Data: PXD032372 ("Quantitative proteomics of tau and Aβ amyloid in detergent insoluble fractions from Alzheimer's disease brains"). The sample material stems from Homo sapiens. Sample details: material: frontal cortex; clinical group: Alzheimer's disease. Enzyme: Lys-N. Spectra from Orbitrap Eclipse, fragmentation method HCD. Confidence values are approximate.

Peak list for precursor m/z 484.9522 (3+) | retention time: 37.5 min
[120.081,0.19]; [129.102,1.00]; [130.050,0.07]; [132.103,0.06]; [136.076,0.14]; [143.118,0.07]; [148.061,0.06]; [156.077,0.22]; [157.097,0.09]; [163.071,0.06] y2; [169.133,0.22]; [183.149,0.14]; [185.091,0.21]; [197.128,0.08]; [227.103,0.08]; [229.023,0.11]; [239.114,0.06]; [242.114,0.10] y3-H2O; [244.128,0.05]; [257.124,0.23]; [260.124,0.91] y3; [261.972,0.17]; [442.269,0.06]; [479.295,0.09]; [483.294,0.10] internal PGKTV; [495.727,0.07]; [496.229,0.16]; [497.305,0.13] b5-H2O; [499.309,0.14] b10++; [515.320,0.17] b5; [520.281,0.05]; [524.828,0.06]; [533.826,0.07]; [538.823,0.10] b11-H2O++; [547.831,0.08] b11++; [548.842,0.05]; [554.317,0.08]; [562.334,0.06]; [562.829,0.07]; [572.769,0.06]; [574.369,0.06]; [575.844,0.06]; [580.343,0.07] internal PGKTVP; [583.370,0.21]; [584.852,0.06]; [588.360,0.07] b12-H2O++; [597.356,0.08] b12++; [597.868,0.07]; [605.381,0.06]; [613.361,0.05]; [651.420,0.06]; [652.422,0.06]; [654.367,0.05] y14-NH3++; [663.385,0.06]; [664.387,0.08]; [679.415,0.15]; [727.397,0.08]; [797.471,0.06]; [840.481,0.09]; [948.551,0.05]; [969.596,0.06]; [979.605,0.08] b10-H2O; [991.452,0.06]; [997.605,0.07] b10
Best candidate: KVVSTPGKTVPVPSG, 90%
Mods: none
Molecular formula: C65H113N17O20
Theoretical neutral mass: 1451.8348 Da
Share of listed intensity explained: 29%
Organism: Homo sapiens